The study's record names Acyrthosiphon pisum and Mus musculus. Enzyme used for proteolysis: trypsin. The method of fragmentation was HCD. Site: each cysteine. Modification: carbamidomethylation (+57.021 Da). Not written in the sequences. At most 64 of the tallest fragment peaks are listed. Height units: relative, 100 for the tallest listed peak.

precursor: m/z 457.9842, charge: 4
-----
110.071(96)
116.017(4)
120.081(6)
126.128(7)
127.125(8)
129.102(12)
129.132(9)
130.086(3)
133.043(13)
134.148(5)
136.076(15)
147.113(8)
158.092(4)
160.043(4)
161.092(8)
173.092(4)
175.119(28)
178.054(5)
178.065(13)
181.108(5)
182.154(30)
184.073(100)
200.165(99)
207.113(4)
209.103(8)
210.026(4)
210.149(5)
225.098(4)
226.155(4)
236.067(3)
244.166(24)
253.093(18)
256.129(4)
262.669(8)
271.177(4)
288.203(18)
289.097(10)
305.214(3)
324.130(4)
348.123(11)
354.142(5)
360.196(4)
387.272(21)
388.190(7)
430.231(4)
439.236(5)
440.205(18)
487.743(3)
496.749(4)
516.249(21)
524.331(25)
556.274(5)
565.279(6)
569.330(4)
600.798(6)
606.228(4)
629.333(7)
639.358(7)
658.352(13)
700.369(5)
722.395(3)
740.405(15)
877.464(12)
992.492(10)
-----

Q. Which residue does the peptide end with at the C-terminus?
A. R, that is, arginine.

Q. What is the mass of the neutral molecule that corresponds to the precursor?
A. Neutral mass: 1827.908 Da; formula: (m/z − 1.00728) × 4.

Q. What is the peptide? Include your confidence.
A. RACQIAHDHTDHVIR 0.90

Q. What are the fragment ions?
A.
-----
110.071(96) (immonium H)
116.017(4) (none)
120.081(6) (none)
126.128(7) (none)
127.125(8) (none)
129.102(12) (none)
129.132(9) (none)
130.086(3) (none)
133.043(13) (immonium C(cam))
134.148(5) (none)
136.076(15) (none)
147.113(8) (none)
158.092(4) (y1-NH3)
160.043(4) (none)
161.092(8) (none)
173.092(4) (none)
175.119(28) (y1)
178.054(5) (none)
178.065(13) (none)
181.108(5) (none)
182.154(30) (none)
184.073(100) (none)
200.165(99) (none)
207.113(4) (none)
209.103(8) (none)
210.026(4) (none)
210.149(5) (none)
225.098(4) (none)
226.155(4) (none)
236.067(3) (none)
244.166(24) (none)
253.093(18) (none)
256.129(4) (none)
262.669(8) (y4++)
271.177(4) (y2-NH3)
288.203(18) (y2)
289.097(10) (none)
305.214(3) (none)
324.130(4) (internal AHD)
348.123(11) (none)
354.142(5) (internal DHT)
360.196(4) (none)
387.272(21) (y3)
388.190(7) (none)
430.231(4) (y7-H2O++)
439.236(5) (y7++)
440.205(18) (none)
487.743(3) (y8-H2O++)
496.749(4) (y8++)
516.249(21) (none)
524.331(25) (y4)
556.274(5) (y9-H2O++)
565.279(6) (y9++)
569.330(4) (none)
600.798(6) (y10++)
606.228(4) (none)
629.333(7) (none)
639.358(7) (y5)
658.352(13) (none)
700.369(5) (none)
722.395(3) (y6-H2O)
740.405(15) (y6)
877.464(12) (y7)
992.492(10) (y8)
-----

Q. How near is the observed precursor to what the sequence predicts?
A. The calculated m/z equals 457.9800; accordingly, the error equals +9.1 ppm.